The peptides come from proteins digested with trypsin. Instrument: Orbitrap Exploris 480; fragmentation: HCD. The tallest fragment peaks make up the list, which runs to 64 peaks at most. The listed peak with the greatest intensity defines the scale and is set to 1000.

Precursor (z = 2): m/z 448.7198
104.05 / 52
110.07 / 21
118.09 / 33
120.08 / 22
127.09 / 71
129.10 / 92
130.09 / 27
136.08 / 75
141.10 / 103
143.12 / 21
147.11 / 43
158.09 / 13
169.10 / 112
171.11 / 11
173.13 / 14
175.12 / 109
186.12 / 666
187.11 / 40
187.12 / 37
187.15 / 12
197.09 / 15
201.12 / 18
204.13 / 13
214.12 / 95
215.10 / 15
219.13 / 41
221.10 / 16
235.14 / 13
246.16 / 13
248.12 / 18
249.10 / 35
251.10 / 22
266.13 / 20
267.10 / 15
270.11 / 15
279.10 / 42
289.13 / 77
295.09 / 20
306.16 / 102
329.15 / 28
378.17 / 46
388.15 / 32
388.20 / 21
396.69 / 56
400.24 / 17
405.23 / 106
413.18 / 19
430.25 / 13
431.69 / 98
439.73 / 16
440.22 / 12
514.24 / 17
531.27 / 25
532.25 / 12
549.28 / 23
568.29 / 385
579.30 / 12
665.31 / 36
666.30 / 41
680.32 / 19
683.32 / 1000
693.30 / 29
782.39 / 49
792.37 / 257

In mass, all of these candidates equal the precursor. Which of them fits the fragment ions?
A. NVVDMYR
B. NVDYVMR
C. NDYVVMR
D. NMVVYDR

B
Count the b and y ions that match: 4 for A, 8 for B, 4 for C and 2 for D.

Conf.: 99%
Assigned peaks: 104.05 -> imm M; 136.08 -> imm Y; 158.09 -> y1-17; 175.12 -> y1; 186.12 -> a2; 187.11 -> internal VD-28; 197.09 -> b2-17; 214.12 -> b2; 215.10 -> internal VD; 251.10 -> internal DY-28; 279.10 -> internal DY; 289.13 -> y2-17; 306.16 -> y2; 329.15 -> b3; 378.17 -> internal VDY; 388.20 -> y3-17; 405.23 -> y3; 568.29 -> y4; 665.31 -> y5-18; 666.30 -> y5-17; 683.32 -> y5; 782.39 -> y6